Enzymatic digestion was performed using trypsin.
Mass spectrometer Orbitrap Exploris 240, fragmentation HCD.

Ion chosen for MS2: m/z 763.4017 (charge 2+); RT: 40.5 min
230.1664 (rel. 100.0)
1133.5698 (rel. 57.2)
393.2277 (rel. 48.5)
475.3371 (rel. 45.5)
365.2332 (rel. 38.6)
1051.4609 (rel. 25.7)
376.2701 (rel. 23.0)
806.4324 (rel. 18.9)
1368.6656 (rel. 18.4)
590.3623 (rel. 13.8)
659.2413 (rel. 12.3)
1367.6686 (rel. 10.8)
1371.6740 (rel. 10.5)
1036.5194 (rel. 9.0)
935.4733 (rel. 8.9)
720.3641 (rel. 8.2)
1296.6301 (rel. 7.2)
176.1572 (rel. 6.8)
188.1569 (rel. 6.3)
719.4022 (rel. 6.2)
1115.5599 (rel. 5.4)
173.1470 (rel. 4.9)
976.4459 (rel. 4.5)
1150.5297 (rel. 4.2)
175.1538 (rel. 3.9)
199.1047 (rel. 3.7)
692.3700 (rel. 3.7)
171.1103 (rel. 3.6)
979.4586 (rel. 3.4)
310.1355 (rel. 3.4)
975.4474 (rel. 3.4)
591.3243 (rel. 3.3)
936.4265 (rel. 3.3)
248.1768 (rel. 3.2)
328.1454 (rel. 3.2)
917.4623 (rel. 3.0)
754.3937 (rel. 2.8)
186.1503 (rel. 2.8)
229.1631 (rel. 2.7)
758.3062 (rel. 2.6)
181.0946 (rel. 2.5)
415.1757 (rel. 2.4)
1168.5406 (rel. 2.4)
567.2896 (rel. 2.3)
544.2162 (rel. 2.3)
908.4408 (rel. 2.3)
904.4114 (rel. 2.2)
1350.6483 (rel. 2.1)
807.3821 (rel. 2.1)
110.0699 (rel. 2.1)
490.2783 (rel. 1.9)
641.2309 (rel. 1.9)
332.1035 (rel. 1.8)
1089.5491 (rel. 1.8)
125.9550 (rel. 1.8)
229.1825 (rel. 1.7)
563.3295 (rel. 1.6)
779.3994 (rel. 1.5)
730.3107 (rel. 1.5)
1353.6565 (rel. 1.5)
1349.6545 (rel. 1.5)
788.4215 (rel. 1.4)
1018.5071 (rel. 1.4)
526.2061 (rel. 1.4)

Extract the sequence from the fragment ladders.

Precursor m/z = 763.4017, charge = 2+, neutral mass = 1524.789 Da.

The y series goes from the C-terminus, and its starting value is water plus a proton (19.018):
y1 376.2701: +357.2523 = K(+229.16)
y2 475.3371: +99.0670 = V
y3 590.3623: +115.0252 = D
y4 719.4022: +129.0399 = E
y5 806.4324: +87.0302 = S
y6 935.4733: +129.0409 = E
y7 1036.5194: +101.0461 = T
y8 1133.5698: +97.0504 = P
How far from the last y ion to MH+? 392.23 = Y with the terminal +229.16

b-ion ladder, read starting at the N-terminus, from a single proton (1.007):
b1 393.2277: +392.2204 = Y with the terminal +229.16
b2 490.2783: +97.0506 = P
b3 591.3243: +101.0460 = T
b4 720.3641: +129.0398 = E
b 1051.4609: +331.0968 = a gap (residues unknown)
b 1150.5297: +99.0688 = V
From: last b ion; to: whole peptide (MH+ - H2O); difference: 357.26 = K(+229.16)

The match is the peptide [+229.1629]-YPTESEDVK[+229.1629]. Its calculated mass is 1524.808 Da.

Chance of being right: 0.99
Matched peaks: 171.1103 -> internal-PT-CO, 181.0946 -> internal-PT-H2O, 199.1047 -> internal-PT, 230.1664 -> intact tag, 310.1355 -> internal-PTE-H2O, 328.1454 -> internal-PTE, 332.1035 -> internal-SED, 365.2332 -> a1, 376.2701 -> y1, 393.2277 -> b1, 415.1757 -> internal-PTES, 475.3371 -> y2, 490.2783 -> b2, 544.2162 -> internal-PTESE, 563.3295 -> a3, 567.2896 -> y8 2+, 590.3623 -> y3, 591.3243 -> b3, 659.2413 -> internal-PTESED, 692.3700 -> a4, 719.4022 -> y4, 720.3641 -> b4, 754.3937 -> p-H2O 2+, 788.4215 -> y5-H2O, 806.4324 -> y5, 917.4623 -> y6-H2O, 935.4733 -> y6, 1018.5071 -> y7-H2O, 1036.5194 -> y7, 1051.4609 -> b7, 1115.5599 -> y8-H2O, 1133.5698 -> y8, 1150.5297 -> b8